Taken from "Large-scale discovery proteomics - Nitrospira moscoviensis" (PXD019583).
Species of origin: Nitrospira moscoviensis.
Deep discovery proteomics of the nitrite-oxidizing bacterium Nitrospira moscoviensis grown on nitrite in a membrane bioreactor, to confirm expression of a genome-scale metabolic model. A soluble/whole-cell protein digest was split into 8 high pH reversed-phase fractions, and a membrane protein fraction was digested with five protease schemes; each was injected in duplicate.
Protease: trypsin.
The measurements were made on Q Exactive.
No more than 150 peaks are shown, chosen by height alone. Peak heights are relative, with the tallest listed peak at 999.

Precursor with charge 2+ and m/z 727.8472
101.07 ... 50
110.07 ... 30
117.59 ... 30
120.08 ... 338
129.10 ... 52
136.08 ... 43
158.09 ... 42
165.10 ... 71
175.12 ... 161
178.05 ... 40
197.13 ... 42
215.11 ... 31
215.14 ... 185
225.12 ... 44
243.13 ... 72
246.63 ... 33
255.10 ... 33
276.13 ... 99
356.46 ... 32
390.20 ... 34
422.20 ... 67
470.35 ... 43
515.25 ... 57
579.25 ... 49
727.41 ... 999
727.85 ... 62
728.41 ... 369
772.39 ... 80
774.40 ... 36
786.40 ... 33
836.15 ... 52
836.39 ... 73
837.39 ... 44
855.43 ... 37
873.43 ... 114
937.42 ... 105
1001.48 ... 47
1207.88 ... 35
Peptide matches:
1. ELFQTGTVQEM(+15.99)R, probability 90%
PTMs: oxidation on M11; Molecular formula: C61H99N17O22S; Theoretical neutral mass: 1453.6871 Da; Precursor mass error: -5.0 ppm; Share of listed intensity explained: 35%; Bond coverage: 5 of 11; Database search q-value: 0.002; Source protein: Uncharacterized protein (NITMOv2_2529, A0A0K2GEC7); Residues: 44-55; Species: Nitrospira moscoviensis; Observed mass: 1453.680 Da; Residues the ladder does not order: E1-L2, Q4-T5, G6-V8, Q9-M11
Assignments: 120.08 = immonium F; 215.14 = a2; 175.12 = y1; 276.13 = int. FQ; 772.39 = y7-CH4SO; 836.39 = y7; 243.13 = b2; 727.85 = p^2; 101.07 = immonium Q; 579.25 = y4; 225.12 = b2-H2O; 837.39 = y7 M+1; 158.09 = y1-NH3; 390.20 = b3